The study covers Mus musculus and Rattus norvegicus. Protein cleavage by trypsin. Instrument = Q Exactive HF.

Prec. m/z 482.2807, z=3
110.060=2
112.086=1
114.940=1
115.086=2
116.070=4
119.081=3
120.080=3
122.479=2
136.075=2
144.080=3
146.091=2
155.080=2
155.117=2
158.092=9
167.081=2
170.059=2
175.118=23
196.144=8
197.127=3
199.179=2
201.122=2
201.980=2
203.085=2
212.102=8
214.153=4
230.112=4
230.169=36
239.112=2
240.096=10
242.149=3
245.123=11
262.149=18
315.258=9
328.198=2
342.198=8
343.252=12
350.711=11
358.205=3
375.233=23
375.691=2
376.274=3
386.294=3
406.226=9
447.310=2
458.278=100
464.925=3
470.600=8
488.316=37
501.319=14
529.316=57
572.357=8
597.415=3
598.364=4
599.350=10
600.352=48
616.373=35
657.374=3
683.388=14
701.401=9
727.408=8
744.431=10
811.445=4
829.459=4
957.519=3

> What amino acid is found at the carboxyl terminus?
Arginine, symbol R.

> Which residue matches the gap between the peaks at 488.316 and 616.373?
The interval measures 128.057 and matches glutamine (Q), residue mass 128.059.

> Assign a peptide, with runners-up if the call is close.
{"(+229.16)-LDAATQQLLSR": "99%"}

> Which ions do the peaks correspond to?
y1 = 175.118, y2 = 262.149, y3 = 375.233, y4 = 488.316, y5 = 616.373, y6 = 744.431, b1 = 343.252, b2 = 458.278, b3 = 529.316, b4 = 600.352, b5 = 701.401, b6 = 829.459, b7 = 957.519, y1-NH3 = 158.092, y2-NH3 = 245.123, y3-NH3 = 358.205, y5-H2O = 598.364, y5-NH3 = 599.350, y6-NH3 = 727.408, b5-H2O = 683.388, b6-H2O = 811.445, a1 = 315.258, a3 = 501.319, a4 = 572.357, internal LS = 201.122, internal TQ-H2O = 212.102, internal QL-CO = 214.153, internal TQ = 230.112, internal QL = 242.149, immonium R-NH3 = 112.086, intact tag = 230.169

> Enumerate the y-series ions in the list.
y1, y2, y3, y4, y5 and y6.